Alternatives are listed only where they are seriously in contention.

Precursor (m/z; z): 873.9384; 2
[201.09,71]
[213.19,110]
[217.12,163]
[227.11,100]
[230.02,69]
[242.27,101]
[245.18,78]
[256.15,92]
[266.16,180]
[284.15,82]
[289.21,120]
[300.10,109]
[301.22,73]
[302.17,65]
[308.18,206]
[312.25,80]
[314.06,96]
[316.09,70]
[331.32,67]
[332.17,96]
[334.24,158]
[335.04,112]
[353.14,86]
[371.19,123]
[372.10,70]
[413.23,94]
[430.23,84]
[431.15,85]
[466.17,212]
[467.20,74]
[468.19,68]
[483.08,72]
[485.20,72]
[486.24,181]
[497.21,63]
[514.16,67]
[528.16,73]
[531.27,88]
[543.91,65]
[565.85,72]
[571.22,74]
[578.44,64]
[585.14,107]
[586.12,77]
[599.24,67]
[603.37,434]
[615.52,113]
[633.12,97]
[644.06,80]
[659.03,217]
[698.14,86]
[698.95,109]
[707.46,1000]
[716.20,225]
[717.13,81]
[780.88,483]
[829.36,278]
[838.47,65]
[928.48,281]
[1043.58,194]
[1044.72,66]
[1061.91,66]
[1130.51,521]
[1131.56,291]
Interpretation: SVFPSVSDVLLHMC[Carbamidomethyl]R - firm
Formula: C76H123N21O22S2 | Calculated mass: 1745.8593 Da | Precursor error: +1.7 ppm | Share of listed intensity explained: 57% | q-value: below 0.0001 | Source protein: Uncharacterized protein YisT (yisT, O07939) | Taxon: Bacillus subtilis | Precursor neutral mass: 1745.862 Da
Explained peaks: [(316.09, "b3-H2O+"), (334.24, "b3+"), (413.23, "b4-H2O+"), (431.15, "b4+"), (466.17, "y3+"), (467.20, "y3+ M+1"), (565.85, "y9++"), (585.14, "y4-H2O+"), (599.24, "b6-H2O+"), (603.37, "y4+"), (615.52, "y10++"), (659.03, "y11++"), (707.46, "y12++"), (716.20, "y5+"), (717.13, "y5+ M+1"), (780.88, "y13++"), (829.36, "y6+"), (928.48, "y7+"), (1043.58, "y8+"), (1044.72, "y8+ M+1"), (1130.51, "y9+"), (1131.56, "y9+ M+1")]

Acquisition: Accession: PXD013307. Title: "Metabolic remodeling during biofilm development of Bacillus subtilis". Organism(s): Bacillus subtilis subsp. subtilis NCIB 3610 = ATCC 6051 = DSM 10. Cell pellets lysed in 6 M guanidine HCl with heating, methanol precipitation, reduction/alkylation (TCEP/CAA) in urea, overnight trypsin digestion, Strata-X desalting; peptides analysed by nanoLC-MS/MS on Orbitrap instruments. Recorded for this sample: strain: NCIB 3610; material: pellicle biofilm cells; time: 28 h. Proteolytic enzyme: trypsin. Fragmentation method: HCD. Fragments were measured at unit resolution, so match them within 0.5 m/z.